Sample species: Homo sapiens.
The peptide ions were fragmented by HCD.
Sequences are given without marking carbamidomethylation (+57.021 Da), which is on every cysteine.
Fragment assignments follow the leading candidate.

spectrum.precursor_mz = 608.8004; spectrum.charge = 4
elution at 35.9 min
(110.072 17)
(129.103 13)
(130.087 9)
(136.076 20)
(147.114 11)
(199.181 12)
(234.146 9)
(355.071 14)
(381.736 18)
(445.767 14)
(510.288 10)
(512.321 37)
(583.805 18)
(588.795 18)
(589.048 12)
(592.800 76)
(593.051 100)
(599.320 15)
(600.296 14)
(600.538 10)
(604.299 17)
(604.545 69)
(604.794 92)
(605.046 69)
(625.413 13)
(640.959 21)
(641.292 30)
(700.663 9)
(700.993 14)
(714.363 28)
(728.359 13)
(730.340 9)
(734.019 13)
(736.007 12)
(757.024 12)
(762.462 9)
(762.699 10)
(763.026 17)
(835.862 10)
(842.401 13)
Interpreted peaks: 147.114 [y1]; 234.146 [y2]; 599.320 [y5]; 728.359 [y6]; 842.401 [y7]; 835.862 [y13++]; 640.959 [y15+++]; 512.321 [b4]; 625.413 [b5]; 762.462 [b6]; 381.736 [b6++]; 445.767 [b7++]; 510.288 [b8++]; 583.805 [b9++]; 714.363 [b11++]; 700.663 [b16+++]; 762.699 [b18+++]; 129.103 [y1-H2O]; 130.087 [y1-NH3]; 592.800 [p-CH4SO++++]; 604.299 [p-H2O++++]; 604.545 [p-NH3++++]; 110.072 [imm. H]; 136.076 [imm. Y]; 593.051 [p-CH4SO++++ 13C]; 604.794 [p-NH3++++ 13C]; 605.046 [p-NH3++++ 13C2]; 641.292 [y15+++ 13C]; 700.993 [b16+++ 13C]
Call: RIIEIHQEM[+15.9949]FNYNEHEVSK, probability 99%
Error: +5.5 ppm
Intensity explained: 85%
Bond coverage: 13 of 18
Organism: Homo sapiens